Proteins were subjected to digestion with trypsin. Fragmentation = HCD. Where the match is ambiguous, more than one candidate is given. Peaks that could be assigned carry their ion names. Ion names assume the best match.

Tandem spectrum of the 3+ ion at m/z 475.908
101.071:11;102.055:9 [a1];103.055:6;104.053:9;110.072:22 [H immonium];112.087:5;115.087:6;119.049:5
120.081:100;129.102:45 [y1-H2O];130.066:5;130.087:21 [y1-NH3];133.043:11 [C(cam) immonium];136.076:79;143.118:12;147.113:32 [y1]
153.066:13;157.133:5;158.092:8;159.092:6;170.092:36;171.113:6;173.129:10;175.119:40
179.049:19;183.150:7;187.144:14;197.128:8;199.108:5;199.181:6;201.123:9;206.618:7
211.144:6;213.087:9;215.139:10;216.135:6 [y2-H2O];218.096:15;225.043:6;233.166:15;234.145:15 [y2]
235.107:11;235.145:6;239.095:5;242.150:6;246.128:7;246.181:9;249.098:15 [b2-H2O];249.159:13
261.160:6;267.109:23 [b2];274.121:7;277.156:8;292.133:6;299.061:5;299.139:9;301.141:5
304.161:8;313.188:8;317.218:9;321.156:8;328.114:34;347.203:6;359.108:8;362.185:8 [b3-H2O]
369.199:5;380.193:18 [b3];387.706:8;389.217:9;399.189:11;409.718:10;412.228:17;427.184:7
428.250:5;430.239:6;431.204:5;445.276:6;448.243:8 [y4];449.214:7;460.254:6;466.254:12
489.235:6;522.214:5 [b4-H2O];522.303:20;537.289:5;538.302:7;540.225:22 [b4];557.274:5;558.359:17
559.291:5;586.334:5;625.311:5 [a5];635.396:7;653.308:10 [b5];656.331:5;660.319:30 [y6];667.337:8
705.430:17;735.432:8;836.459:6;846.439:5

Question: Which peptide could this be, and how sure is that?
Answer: EHIC[+57.0215]LLPDDVSK (firm)

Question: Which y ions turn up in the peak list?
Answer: y1, y2, y4 and y6.

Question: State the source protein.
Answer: Nesprin-1 (SYNE1, Q8NF91), residues 4480 to 4491.

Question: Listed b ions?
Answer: b2, b3, b4 and b5.

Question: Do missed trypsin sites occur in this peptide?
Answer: There are none.